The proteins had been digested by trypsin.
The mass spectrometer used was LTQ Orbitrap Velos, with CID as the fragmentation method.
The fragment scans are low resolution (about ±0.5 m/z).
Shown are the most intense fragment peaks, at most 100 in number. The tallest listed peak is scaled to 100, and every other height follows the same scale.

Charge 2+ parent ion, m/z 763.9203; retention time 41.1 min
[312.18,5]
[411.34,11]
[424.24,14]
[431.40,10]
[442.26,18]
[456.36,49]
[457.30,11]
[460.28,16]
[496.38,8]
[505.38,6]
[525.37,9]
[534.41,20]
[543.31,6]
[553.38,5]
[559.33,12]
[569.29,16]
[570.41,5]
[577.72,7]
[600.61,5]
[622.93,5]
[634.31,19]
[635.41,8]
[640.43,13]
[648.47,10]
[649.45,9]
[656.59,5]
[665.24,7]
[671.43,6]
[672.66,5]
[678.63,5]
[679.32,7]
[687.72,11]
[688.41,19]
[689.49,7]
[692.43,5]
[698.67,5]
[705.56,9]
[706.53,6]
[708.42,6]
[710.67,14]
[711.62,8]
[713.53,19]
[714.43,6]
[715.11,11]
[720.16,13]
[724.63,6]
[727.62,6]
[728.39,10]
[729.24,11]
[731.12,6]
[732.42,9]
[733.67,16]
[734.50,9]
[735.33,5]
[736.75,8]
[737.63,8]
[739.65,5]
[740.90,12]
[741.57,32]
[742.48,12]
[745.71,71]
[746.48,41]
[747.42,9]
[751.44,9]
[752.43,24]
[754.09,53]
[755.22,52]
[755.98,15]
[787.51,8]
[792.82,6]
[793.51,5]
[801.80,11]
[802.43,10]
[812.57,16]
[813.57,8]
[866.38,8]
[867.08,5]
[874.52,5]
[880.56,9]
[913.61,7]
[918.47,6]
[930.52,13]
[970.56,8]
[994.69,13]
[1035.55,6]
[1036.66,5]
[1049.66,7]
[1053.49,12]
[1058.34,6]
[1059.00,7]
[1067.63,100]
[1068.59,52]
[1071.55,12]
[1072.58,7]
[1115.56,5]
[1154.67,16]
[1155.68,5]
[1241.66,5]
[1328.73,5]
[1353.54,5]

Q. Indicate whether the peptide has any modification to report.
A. No modification to report.

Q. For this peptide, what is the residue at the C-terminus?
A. R = arginine.

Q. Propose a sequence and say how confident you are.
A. TPSSSPGTATALPALR [secure]

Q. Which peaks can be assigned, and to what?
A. 1067.63 y_11, 1068.59 y_11 isotope, 456.36 y_4, 741.57 y_7, 534.41 y_11++, 713.53 y_15++, 442.26 b_5-H2O, 812.57 y_8, 460.28 b_5, 569.29 y_5, 1154.67 y_12, 930.52 a_11, 640.43 y_6, 1053.49 b_12-H2O, 1071.55 b_12, 742.48 y_7 isotope, 457.30 y_4 isotope, 970.56 y_10, 813.57 y_8 isotope, 913.61 y_9, 1049.66 y_11-H2O, 1072.58 b_12 isotope, 570.41 y_5 isotope, 1241.66 y_13, 1328.73 y_14, 1155.68 y_12 isotope

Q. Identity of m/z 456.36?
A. m/z 456.36 represents y_4, namely the last 4 residues (PALR), charge 1+.

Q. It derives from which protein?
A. Mucin-5B (MUC5B, Q9HC84), residues 1954 to 1969.